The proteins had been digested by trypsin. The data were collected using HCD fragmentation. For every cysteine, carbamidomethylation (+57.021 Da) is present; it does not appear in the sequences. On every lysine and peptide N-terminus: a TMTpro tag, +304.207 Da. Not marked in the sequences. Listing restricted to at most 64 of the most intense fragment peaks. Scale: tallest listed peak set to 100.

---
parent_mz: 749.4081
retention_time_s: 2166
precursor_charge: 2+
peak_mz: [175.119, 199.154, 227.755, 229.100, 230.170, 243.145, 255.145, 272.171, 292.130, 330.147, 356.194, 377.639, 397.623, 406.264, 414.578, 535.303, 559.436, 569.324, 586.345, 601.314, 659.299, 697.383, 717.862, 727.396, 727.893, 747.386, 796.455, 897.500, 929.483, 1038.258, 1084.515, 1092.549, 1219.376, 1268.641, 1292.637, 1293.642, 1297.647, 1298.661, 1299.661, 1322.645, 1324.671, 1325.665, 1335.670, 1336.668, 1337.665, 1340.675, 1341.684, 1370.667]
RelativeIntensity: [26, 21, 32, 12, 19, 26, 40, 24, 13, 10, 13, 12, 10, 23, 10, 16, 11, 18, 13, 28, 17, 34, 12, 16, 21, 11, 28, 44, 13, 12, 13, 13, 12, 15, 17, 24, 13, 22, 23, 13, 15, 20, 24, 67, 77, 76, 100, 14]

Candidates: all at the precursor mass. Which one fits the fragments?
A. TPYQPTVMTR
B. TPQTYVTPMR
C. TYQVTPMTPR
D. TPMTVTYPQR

C, that is, TYQVTPMTPR.

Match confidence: 99%
Fragment ions: 897.500 [b5] | 255.145 [y2-NH3] | 697.383 [b3] | 601.314 [y5] | 796.455 [b4] | 175.119 [y1] | 272.171 [y2] | 406.264 [b1] | 569.324 [b2] | 1092.549 [y9] | 929.483 [y8] | 356.194 [y3-NH3] | 330.147 [int(TPM)]